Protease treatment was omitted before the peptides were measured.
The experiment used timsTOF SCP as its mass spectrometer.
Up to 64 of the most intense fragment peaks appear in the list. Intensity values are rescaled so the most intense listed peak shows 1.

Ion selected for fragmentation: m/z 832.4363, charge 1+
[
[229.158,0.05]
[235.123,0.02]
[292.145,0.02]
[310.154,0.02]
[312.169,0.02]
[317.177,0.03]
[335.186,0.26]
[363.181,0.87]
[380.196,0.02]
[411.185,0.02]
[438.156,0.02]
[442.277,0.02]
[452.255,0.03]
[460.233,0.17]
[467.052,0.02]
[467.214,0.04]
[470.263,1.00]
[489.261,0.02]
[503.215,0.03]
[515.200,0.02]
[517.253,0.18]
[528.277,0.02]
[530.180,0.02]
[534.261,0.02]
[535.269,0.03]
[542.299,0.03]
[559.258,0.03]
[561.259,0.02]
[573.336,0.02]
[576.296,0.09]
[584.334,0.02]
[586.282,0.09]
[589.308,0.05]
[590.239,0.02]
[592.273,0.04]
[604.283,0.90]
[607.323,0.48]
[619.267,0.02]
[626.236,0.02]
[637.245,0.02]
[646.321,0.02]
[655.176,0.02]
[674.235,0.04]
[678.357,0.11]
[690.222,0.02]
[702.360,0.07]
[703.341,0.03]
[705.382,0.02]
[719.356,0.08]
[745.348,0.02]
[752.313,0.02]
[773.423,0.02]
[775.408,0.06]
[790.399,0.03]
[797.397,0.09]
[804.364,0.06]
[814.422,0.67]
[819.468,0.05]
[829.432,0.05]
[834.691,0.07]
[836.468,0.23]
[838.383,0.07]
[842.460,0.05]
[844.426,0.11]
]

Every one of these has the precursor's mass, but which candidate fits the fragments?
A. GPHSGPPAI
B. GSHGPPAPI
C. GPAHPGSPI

C, namely GPAHPGSPI. Looking at matched b and y ions, we get 3 for A, 3 for B and 9 for C.

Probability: 0.99
Peak labels:
ion	m/z
y2	229.158
internal HP	235.123
internal HPG	292.145
a4	335.186
b4	363.181
y5-H2O	452.255
b5	460.233
y5	470.263
a6	489.261
b6	517.253
a7	576.296
b7-H2O	586.282
y6-H2O	589.308
b7	604.283
y6	607.323
y7	678.357
y8	775.408
precursor-H2O	814.422